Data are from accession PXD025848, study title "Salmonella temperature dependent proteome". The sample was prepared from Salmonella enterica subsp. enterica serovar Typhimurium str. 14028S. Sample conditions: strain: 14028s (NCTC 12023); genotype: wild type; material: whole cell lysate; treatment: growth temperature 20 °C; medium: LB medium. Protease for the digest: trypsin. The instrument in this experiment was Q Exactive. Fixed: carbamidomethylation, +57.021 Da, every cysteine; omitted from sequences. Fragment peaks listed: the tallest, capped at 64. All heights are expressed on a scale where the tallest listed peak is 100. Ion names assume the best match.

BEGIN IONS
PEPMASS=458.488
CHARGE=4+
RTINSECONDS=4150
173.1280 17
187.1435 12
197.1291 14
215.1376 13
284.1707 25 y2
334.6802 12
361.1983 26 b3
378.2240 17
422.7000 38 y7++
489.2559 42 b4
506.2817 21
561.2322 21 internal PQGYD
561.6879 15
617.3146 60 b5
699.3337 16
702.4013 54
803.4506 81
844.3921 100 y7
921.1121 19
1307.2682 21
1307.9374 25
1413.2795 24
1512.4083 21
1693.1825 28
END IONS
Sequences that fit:
#1 RFGQQLGSLPQGYDHK [probable, 90%]
Modified residues: none
Molecular formula: C81H123N25O24
Calculated monoisotopic mass: 1829.9173 Da
Cleavages seen: 5 of 15
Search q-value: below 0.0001
Measured neutral mass: 1829.923 Da